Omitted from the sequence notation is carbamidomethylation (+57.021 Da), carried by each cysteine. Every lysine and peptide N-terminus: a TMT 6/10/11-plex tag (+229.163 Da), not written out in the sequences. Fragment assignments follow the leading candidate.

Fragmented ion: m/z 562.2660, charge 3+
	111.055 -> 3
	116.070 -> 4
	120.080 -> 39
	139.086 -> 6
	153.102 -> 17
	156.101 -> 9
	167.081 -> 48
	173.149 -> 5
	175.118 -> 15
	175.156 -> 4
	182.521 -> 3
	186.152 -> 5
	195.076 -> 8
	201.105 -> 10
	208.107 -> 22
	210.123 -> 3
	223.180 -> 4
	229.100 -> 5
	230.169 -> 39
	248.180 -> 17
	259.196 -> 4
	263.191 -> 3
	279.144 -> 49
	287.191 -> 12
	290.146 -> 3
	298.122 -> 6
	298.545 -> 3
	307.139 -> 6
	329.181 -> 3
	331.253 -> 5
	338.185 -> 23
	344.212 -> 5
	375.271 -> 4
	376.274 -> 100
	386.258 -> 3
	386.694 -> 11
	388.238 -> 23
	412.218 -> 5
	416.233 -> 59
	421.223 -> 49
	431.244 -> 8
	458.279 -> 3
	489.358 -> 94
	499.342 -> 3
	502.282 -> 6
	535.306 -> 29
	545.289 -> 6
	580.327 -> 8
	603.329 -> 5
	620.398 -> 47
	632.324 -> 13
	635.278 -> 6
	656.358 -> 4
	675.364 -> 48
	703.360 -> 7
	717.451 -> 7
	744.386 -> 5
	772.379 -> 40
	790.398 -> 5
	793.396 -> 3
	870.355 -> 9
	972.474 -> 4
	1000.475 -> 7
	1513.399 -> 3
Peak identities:
immonium F: 120.080
internal PM-CO: 201.105
internal PM: 229.100
whole tag: 230.169
a1: 259.196
b1: 287.191
y1: 376.274
a2: 388.238
b2: 416.233
y2: 489.358
a3: 535.306
b3-H2O: 545.289
y3: 620.398
b4-H3PO4: 632.324
y8^2: 635.278
b5-H3PO4: 703.360
y4: 717.451
b6-H3PO4: 870.355
ID: GEFS(ph)AS(ph)PMLK
Est. probability: 99%
Modified residues: phosphorylation on S4 and phosphorylation on S6 | Elemental formula: C63[13C]8H117N13[15N]2O25P2S | Error: +0.7 ppm | Intensity explained: 50% | Protein match: Serine/arginine repetitive matrix protein 2 (SRRM2, Q9UQ35) | Observed mass: 1683.776 Da

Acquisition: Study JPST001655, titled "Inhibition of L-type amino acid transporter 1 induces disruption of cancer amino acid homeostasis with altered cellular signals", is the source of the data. The sample originates from Homo sapiens. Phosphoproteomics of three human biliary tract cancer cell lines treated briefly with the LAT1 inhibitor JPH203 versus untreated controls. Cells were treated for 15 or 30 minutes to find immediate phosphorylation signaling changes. Conditions of this sample: material: biliary tract cancer cells; strain: KKU-100; time: 15 min; extract: Fe(III)-IMAC phosphopeptide enrichment. Protein digestion was performed with trypsin. Data acquired on Q Exactive.